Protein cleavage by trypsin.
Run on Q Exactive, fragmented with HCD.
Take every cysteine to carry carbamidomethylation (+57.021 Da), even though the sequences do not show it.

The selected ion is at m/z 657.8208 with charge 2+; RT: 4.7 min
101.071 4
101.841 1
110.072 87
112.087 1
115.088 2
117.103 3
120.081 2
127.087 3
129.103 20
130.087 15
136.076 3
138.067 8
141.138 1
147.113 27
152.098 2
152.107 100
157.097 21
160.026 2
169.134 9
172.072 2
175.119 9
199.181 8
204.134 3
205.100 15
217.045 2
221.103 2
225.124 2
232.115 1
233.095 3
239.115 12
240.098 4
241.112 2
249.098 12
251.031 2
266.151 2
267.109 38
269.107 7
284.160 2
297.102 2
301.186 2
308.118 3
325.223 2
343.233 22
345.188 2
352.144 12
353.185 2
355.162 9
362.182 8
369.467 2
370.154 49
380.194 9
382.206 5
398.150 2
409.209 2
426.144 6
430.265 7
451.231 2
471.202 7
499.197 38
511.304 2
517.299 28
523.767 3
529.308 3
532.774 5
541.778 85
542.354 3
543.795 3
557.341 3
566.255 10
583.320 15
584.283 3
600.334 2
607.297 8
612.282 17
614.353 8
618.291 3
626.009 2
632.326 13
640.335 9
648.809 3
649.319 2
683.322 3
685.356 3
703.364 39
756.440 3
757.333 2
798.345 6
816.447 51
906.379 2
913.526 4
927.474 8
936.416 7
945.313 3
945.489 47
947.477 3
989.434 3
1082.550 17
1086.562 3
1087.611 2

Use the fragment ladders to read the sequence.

Precursor m/z 657.8208, charge 2+, neutral mass 1313.627 Da.

y series from the C-terminal end, starting value H2O + H+ (19.018):
y1 147.113: +128.095 = K
y? 343.233: +196.120 = perhaps P + V (order unknown)
y? 430.265: +87.032 = S
y? 517.299: +87.034 = S
y? 632.326: +115.027 = D
y? 703.364: +71.038 = A
y? 816.447: +113.083 = L/I
y? 945.489: +129.042 = E
y? 1082.550: +137.061 = H
Step from the last y ion to MH+: 232.08 = perhaps M + T (order unknown)

b series, read from the N-terminus, beginning at a proton (1.007):
b2 233.095: +232.088 = perhaps M + T (order unknown)
b3 370.154: +137.059 = H
b4 499.197: +129.043 = E
b5 612.282: +113.085 = L/I
b6 683.322: +71.040 = A
b7 798.345: +115.023 = D

That gives (232.088 Da)HELADSS(196.120 Da)K; these steps do not settle the rest. L is written for L/I.

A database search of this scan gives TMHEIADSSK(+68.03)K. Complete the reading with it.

Gap 232.088 -> TM (232.088)
Gap 196.120 -> K(+68.03) (196.121)
Its calculated mass is 1313.629 Da, and the precursor gives 1313.627.

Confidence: 0.99
Peak labels: imm H 110.072; y1-H2O 129.103; y1-NH3 130.087; y1 147.113; a2 205.100; b2 233.095; internal HE-CO 239.115; internal MH-CO 241.112; internal HE-H2O 249.098; internal SK(+68.03)-H2O 266.151; internal HE 267.109; internal MH 269.107; internal SK(+68.03) 284.160; y2-H2O 325.223; y2 343.233; b3-H2O 352.144; internal HEI-H2O 362.182; b3 370.154; internal HEI 380.194; internal MHE 398.150; y3 430.265; internal HEIA 451.231; a4 471.202; b4 499.197; y4 517.299; y9-H2O²⁺ 532.774; y9²⁺ 541.778; a5 584.283; y10²⁺ 607.297; b5 612.282; y5 632.326; b6 683.322; y6-H2O 685.356; y6 703.364; b7 798.345; y7 816.447; y8-H2O 927.474; y8 945.489; y9 1082.550